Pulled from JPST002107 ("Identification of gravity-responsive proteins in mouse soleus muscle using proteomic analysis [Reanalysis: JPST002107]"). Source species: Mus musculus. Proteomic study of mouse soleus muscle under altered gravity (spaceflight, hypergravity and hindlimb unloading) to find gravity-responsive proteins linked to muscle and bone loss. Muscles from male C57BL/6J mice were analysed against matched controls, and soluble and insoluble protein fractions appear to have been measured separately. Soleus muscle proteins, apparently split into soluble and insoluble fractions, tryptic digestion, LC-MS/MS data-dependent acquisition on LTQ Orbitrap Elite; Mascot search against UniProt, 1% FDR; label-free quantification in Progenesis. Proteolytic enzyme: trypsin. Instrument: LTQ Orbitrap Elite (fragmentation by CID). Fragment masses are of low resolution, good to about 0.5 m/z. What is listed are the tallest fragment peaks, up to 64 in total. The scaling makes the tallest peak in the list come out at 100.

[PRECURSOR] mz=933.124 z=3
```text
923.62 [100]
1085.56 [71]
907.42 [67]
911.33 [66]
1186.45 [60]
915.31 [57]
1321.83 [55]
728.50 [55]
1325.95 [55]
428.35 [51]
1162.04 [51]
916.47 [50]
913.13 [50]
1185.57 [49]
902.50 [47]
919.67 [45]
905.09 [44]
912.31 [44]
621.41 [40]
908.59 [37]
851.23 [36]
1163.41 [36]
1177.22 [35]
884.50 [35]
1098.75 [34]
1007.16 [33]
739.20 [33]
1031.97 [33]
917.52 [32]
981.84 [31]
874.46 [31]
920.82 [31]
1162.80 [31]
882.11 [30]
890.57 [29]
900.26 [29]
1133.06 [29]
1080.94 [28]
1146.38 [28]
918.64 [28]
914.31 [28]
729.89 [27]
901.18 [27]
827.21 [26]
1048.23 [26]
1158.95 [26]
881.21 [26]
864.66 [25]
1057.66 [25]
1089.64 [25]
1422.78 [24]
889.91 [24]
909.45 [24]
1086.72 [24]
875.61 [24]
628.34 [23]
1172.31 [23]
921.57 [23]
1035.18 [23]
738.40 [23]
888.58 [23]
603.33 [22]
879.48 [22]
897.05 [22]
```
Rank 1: IVEFLQSFDEITAM[+15.9949]TGDGVNDAPALK
Posterior probability: 0.90
Formula: C123H193N29O43S | Calculated mass: 2796.3528 Da | Explained intensity: 18% | Bonds covered: 7 of 25
Ions assigned: [(428.35, "y4"), (728.50, "y7"), (729.89, "y15-H2O++"), (739.20, "y15++"), (884.50, "y9"), (900.26, "b16++"), (1089.64, "y21-H2O++"), (1098.75, "y21++"), (1185.57, "b22++"), (1321.83, "b11"), (1422.78, "b12")]